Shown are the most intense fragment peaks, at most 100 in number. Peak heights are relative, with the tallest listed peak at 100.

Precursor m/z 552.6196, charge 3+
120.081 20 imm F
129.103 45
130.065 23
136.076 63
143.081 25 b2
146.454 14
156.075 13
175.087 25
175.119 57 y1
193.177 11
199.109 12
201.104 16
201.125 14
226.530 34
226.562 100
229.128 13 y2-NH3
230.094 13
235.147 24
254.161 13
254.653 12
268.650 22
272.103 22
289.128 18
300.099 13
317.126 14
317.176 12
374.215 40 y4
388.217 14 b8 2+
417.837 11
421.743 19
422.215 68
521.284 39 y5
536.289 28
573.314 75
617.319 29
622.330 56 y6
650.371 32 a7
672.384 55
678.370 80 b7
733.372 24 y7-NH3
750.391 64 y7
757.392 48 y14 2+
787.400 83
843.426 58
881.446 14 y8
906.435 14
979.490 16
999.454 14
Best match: AAPRPGQPMQTFGAAR, very high, 99%
PTMs: none
Chemical formula: C71H114N24O20S
Theoretical neutral mass: 1654.8362 Da
Share of listed intensity explained: 34%
Bonds covered: 8 of 15
Neutral mass: 1654.837 Da

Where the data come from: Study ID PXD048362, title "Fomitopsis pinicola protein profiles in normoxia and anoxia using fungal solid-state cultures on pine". Sample organism: Fomitopsis pinicola. Enzyme: trypsin. Mass spectrometer used: Orbitrap Exploris 480.